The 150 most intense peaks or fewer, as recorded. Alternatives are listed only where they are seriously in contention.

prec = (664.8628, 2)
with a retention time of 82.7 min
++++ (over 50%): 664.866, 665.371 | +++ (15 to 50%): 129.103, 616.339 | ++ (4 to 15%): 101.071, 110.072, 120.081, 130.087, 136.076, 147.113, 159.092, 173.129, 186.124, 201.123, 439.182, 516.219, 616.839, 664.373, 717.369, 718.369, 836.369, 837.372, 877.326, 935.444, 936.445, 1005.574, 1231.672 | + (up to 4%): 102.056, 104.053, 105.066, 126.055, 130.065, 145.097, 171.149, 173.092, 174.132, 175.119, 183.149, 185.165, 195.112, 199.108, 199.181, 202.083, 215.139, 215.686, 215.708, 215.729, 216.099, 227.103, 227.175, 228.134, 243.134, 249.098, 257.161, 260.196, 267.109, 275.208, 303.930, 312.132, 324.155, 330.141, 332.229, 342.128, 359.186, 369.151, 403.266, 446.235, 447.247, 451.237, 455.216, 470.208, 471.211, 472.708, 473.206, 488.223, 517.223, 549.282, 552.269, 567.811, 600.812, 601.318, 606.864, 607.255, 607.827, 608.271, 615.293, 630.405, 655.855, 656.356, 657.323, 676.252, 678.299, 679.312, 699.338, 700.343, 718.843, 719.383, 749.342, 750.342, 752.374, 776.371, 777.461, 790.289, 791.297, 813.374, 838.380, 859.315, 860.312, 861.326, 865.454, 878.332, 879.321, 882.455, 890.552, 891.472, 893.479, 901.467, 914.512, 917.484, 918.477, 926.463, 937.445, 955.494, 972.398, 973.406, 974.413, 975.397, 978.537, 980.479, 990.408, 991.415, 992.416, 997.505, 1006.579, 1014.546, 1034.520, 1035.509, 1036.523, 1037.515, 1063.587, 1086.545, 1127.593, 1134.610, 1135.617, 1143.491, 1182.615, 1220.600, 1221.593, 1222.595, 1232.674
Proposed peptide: PPEDIFNLAGKK 0.99
Mods: none | Matched intensity: 53% | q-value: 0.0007 | Neutral mass: 1327.711 Da | Cleavage: one end was not made by the enzyme | Residues whose order the peaks leave open: none
Assigned peaks:
664.866  precursor++
665.371  precursor++ iso1
129.103  y1-H2O
616.339  y11++
616.839  y11++ iso1
147.113  y1
120.081  Imm-F
1231.672  y11
439.182  b4
1005.574  y9
130.087  y1-NH3
777.461  y7
332.229  y3
890.552  y8
1134.610  y10
656.356  precursor-NH3++
655.855  precursor-H2O++
1232.674  y11 iso1
997.505  b9
552.269  b5
813.374  b7
342.128  int PED
1006.579  y9 iso1
926.463  b8
1182.615  b11
102.056  Imm-E
324.155  b3
403.266  y4
699.338  b6
275.208  y2
980.479  b9-NH3
607.827  y11-NH3++
195.112  b2
1135.617  y10 iso1
257.161  int AGK
700.343  b6 iso1
455.216  int PEDI
567.811  y10++

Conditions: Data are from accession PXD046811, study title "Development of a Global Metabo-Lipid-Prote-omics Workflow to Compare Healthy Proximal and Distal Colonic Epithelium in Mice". The sample was obtained from Mus musculus. Recorded for this sample: genotype: wild type; health: healthy. Proteins were subjected to digestion with trypsin. Note that the data were acquired on Q Exactive HF-X with HCD fragmentation.